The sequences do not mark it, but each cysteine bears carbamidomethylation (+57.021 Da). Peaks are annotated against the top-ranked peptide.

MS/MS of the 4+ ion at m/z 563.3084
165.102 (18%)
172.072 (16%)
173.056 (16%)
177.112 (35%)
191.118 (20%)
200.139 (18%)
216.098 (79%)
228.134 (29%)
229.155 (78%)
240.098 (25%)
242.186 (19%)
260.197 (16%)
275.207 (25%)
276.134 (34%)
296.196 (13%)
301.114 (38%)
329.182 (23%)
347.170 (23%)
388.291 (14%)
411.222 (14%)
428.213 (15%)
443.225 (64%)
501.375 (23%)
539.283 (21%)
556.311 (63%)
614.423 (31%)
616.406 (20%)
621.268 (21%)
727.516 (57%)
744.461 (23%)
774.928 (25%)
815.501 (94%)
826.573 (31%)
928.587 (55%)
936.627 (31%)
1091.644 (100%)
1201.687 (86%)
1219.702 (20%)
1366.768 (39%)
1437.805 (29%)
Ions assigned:
mz,ion
200.139,internal NI-CO
216.098,b2+
228.134,internal NI
242.186,internal LK
275.207,y2+
276.134,internal FQ
329.182,b3+
347.170,internal QAF
388.291,y3+
428.213,internal LAQD
443.225,b4+
501.375,y4+
539.283,b5-NH3+
556.311,b5+
616.406,y5+
744.461,y6+
774.928,y13-NH3++
815.501,y7+
928.587,y8+
1091.644,y9+
1201.687,y10-H2O+
1219.702,y10+
1366.768,y11+
1437.805,y12+
Likeliest peptide: TNINIEQAFQYLAQDILKK - 99%
Modifications: none; Share of listed intensity explained: 67%; Backbone bonds with an ion: 15 of 18; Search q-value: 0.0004; Organism: Nematostella vectensis

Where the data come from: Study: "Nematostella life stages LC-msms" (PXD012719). The material is from Nematostella vectensis. Peptides were generated by digestion with trypsin. Spectra from Q Exactive. Processing: isotope clusters collapsed and converted to charge 1; other peaks left as measured.